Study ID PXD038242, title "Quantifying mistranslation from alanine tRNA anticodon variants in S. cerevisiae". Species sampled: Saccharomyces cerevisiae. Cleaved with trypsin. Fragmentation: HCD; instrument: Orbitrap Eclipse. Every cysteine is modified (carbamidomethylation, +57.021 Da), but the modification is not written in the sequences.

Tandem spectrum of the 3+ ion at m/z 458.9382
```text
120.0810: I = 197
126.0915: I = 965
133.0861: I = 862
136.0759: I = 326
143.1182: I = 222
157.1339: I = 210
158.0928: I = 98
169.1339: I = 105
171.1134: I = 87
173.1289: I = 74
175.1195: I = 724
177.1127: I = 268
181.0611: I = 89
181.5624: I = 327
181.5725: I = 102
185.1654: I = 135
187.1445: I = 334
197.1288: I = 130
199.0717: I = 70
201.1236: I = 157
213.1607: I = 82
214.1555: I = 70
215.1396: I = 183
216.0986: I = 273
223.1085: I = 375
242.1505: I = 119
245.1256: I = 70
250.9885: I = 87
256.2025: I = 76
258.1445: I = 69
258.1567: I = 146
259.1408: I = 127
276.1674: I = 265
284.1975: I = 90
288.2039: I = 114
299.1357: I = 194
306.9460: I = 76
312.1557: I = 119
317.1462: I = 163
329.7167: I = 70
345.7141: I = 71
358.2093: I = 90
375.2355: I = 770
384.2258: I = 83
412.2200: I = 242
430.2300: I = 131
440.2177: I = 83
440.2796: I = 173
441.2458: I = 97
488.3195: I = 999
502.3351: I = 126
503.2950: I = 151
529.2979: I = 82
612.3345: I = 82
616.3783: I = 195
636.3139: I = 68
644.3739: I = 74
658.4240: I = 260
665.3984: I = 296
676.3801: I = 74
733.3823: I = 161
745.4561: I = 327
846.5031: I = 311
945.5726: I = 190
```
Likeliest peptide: SQTIVTSK[Acetyl]LVTR
Confidence: 0.99
Runners-up: -
PTMs: acetylation on K8 | Calculated monoisotopic mass: 1373.7878 Da | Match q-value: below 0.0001 | Protein match: Mitochondrial genome maintenance protein MGM101 (MGM101, P32787) | Residues: 164-175 | Protein's organism: Saccharomyces cerevisiae
Identified fragments: y4 (488.3195) | Imm-K(ac)-NH3 (126.0915) | y3 (375.2355) | y1 (175.1195) | TI-CO internal (187.1445) | y6 (745.4561) | y7 (846.5031) | b2 (216.0986) | y2 (276.1674) | y5 (658.4240) | b4-H2O (412.2200) | Imm-K(ac) (143.1182) | b3-H2O (299.1357) | y8 (945.5726) | TI internal (215.1396) | b3 (317.1462) | VT internal (201.1236) | y2-H2O (258.1567) | IV-CO internal (185.1654) | b4 (430.2300) | TI-H2O internal (197.1288) | y2-NH3 (259.1408) | y1-NH3 (158.0928) | K[Acetyl]L internal (284.1975) | y3-NH3 (358.2093) | IV internal (213.1607) | b6-H2O (612.3345) | b5 (529.2979) | K[Acetyl]L-CO internal (256.2025) | VT-CO internal (173.1289) | y5^2+ (329.7167) | b2-NH3 (199.0717) | SK[Acetyl] internal (258.1445)